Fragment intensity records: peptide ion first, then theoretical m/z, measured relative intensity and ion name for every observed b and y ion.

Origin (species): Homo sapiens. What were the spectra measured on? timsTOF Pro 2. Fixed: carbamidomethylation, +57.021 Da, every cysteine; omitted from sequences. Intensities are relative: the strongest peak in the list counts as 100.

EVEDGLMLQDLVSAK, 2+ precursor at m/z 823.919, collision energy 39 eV
> 632.361   100 y6
> 873.504   92 y8
> 305.182   91 y3
> 887.418   75 b8
> 1289.677   64 y12
> 1174.650   58 y11
> 774.334   57 b7
> 760.420   50 y7
> 1004.544   13 y9
> 1418.720   13 y13

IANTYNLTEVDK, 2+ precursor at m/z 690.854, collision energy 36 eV
> 361.208   100 y3
> 818.425   55 y7
> 790.409   34 b7
> 704.383   28 y6
> 981.489   27 y8

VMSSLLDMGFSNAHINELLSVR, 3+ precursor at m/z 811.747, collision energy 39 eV
> 1102.062   100 y20(2+)
> 274.187   88 y2
> 901.946   86 y16(2+)
> 676.868   81 y12(2+)
> 1015.030   76 y18(2+)
> 859.405   74 b16(2+)
> 778.913   73 y14(2+)
> 844.433   69 y15(2+)
> 802.384   61 b15(2+)
> 750.402   56 y13(2+)
> 716.430   52 y6
> 1167.583   48 y21(2+)
> 318.148   47 b3
> 958.488   38 y17(2+)
> 518.264   37 b5
> 1058.546   31 y19(2+)
> 1151.653   31 y10
> 746.375   27 b7
> 1080.616   26 y9
> 830.473   23 y7
> 943.557   9 y8

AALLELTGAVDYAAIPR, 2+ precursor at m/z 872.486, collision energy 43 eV
> 1032.547   100 y10
> 256.166   88 b3
> 904.489   86 y8
> 498.292   85 b5
> 1246.679   79 y12
> 369.250   74 b4
> 272.172   70 y2
> 1375.722   70 y13
> 1133.595   58 y11
> 456.293   54 y4
> 611.376   53 b6
> 769.445   52 b8
> 712.424   49 b7
> 527.330   47 y5
> 840.483   41 b9
> 805.420   35 y7
> 975.526   34 y9
> 690.393   9 y6